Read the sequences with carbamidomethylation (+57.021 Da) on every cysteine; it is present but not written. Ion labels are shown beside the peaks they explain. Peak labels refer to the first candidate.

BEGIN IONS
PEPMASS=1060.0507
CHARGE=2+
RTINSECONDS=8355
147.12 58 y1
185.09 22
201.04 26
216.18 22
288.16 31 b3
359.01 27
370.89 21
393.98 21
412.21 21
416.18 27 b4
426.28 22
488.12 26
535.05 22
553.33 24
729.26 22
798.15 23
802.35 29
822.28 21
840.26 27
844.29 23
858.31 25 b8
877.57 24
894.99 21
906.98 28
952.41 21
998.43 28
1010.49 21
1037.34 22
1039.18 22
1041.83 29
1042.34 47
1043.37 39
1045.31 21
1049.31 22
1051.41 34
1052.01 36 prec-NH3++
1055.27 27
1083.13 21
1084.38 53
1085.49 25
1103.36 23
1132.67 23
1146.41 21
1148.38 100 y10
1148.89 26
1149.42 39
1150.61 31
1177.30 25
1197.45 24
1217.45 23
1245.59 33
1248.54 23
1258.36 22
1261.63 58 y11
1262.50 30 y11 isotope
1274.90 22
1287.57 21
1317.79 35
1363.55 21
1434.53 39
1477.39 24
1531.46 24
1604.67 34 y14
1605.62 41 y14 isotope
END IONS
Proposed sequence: SSLQVTELLPM(+15.99)EIESGLEK
Reliability: 0.90
Modifications: oxidation on M11
Molecular formula: C91H155N21O34S
Monoisotopic mass: 2118.0766 Da
Error: +4.8 ppm
Share of listed intensity explained: 24%
Cleavages seen: 6 of 18
Protein: Complex I assembly factor TIMMDC1, mitochondrial (Timmdc1, Q8BUY5)
Precursor neutral mass: 2118.087 Da
Order not fixed by the main ion series: S1-L3, T6-L8, P10-E18

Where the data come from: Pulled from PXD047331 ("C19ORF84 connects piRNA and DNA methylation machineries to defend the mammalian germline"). Species sampled: Mus musculus. The study examines how the piRNA pathway directs DNA methylation of young transposons in the male mouse germline, identifying C19ORF84 as a partner of SPOCD1 that links it to the de novo methylation machinery. Immunoprecipitation-mass spectrometry of tagged germline proteins was used to define interactors; this run is an HA-tagged DNMT3L pull-down. Digestion protease: trypsin. Fragment spectra were generated by HCD and measured on Orbitrap Fusion Lumos. MS2 resolution: low (0.5 m/z tolerance).